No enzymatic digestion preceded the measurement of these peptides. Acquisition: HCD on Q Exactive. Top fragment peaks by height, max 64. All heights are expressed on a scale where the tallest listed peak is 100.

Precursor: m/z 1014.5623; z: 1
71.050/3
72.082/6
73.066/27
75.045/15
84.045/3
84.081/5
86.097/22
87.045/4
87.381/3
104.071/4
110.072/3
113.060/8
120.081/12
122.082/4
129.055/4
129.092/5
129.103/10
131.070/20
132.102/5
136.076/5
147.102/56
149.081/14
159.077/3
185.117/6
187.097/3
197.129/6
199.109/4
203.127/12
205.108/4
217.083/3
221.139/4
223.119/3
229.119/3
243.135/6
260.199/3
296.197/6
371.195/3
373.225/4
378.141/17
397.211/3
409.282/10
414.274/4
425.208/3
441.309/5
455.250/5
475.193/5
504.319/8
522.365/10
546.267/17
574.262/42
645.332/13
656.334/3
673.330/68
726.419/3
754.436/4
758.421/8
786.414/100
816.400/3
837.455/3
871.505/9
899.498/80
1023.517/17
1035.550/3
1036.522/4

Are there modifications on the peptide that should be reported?
Yes, the peptide carries cyclisation to pyroglutamate on the N-terminus.

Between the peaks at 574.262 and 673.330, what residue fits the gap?
The peaks are 99.068 apart, matching valine (V) with residue mass 99.068.

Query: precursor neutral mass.
Mass (neutral) 1013.555 Da, computed as (m/z − 1.00728) × 1.

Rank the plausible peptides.
[Gln->pyro-Glu]-QEHPVVLLP - 0.99

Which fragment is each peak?
441.309 y4
378.141 b3
475.193 b4
574.262 b5
673.330 b6
786.414 b7
899.498 b8
84.045 a1
546.267 a5
645.332 a6
758.421 a7
871.505 a8
197.129 int. PV
296.197 int. PVV
409.282 int. PVVL
522.365 int. PVVLL
72.082 imm V
86.097 imm L/I
110.072 imm H